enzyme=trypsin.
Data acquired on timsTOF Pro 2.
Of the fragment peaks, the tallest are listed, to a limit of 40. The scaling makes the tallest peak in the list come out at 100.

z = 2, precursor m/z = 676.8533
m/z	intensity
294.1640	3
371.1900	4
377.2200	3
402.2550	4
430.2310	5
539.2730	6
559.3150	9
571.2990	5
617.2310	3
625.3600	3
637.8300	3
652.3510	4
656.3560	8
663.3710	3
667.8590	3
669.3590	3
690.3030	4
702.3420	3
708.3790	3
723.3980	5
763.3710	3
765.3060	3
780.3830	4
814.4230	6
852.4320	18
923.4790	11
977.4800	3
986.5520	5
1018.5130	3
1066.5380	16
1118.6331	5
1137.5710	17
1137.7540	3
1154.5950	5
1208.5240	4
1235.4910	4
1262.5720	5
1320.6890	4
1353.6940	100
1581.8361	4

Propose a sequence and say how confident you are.
SKAE[+14.0157]AEALYQTK [0.90]

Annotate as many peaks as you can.
539.2730 y4 | 652.3510 y5 | 723.3980 y6 | 852.4320 y7 | 923.4790 y8 | 1066.5380 y9 | 1137.5710 y10 | 430.2310 b4 | 814.4230 b8 | 977.4800 b9 | 667.8590 p-H2O^2

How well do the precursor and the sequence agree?
From the calculated m/z, 676.8564, an error of -4.7 ppm follows.

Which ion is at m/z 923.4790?
m/z: 923.4790 | Ion: y8 | Description: the last 8 residues (AEALYQTK), charge 1+

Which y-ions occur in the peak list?
y4, y5, y6, y7, y8, y9 and y10.